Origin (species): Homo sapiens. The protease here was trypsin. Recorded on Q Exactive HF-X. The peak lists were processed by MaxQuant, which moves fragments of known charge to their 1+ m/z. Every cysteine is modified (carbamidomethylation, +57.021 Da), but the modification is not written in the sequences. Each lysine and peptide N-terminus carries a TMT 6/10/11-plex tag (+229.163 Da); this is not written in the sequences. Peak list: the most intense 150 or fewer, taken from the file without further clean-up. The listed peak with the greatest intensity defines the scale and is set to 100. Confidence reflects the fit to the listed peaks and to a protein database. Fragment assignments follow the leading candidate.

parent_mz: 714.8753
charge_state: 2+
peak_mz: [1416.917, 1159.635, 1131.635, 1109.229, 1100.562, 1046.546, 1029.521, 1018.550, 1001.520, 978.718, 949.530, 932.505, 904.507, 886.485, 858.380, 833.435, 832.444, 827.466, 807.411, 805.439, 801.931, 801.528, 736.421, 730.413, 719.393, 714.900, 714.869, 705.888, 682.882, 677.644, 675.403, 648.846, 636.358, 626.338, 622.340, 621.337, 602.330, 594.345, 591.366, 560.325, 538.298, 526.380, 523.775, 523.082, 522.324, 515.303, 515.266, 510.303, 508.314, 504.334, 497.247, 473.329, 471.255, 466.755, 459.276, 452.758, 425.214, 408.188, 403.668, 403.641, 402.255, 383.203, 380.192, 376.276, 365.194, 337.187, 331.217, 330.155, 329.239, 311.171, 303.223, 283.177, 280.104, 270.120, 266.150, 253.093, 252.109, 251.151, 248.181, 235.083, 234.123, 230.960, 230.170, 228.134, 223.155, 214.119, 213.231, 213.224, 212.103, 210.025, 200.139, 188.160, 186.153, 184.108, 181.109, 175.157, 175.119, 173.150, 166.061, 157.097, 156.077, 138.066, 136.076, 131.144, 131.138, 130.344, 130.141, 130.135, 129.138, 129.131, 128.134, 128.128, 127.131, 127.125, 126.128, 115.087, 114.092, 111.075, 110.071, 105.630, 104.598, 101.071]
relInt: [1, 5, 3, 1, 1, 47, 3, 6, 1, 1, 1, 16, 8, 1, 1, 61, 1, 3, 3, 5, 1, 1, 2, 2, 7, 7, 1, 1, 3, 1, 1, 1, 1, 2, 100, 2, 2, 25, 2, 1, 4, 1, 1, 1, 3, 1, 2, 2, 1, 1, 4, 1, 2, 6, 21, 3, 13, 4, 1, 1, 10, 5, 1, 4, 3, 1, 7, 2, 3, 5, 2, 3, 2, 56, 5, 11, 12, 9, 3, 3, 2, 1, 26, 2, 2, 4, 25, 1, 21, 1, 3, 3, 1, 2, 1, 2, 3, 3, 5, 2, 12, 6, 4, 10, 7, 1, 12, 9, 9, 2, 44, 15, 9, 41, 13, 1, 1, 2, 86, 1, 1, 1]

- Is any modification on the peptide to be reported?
  No, none to report.

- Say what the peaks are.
  270.12 is y2 +HN | 383.20 is y3 +I | 497.25 is y4 +N | 807.41 is y7 +PNV | 331.22 is b1 +T | 402.26 is b2 +A | 459.28 is b3 +G | 622.34 is b4 +Y | 719.39 is b5 +P | 833.44 is b6 +N | 932.51 is b7 +V | 1046.55 is b8 +N | 1159.64 is b9 +I | 648.85 is b10++ +H | 252.11 is y2-H2O | 253.09 is y2-NH3 | 365.19 is y3-H2O | 1029.52 is b8-NH3 | 303.22 is a1 | 594.35 is a4 | 805.44 is a6 | 904.51 is a7 | 1018.55 is a8 | 1131.64 is a9 | 184.11 is int(PN-CO) | 200.14 is int(NI-CO) | 212.10 is int(PN) | 214.12 is int(NV) | 223.16 is int(IH-CO) | 228.13 is int(NI) | 251.15 is int(IH) | 311.17 is int(PNV) | 425.21 is int(PNVN) | 538.30 is int(PNVNI) | 110.07 is imm H | 136.08 is imm Y | 230.17 is tag ion | 126.13 is tag reporter | 127.13 is tag reporter | 127.13 is tag reporter | 128.13 is tag reporter | 128.13 is tag reporter | 129.13 is tag reporter | 129.14 is tag reporter | 130.14 is tag reporter | 130.14 is tag reporter | 131.14 is tag reporter | 131.14 is tag reporter | 111.08 is imm H iso1

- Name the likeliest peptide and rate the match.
  TAGYPNVNIHN
P(correct): 99%

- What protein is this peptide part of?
  Spectrin beta chain, non-erythrocytic 1 (SPTBN1, Q01082), residues 187 to 197.

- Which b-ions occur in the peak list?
  b1, b2, b3, b4, b5, b6, b7, b8, b9 and b10.

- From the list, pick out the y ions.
  y2, y3, y4 and y7.

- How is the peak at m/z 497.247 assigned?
  The identity of the m/z 497.247 peak is y4: the last 4 residues (NIHN), charge 1+.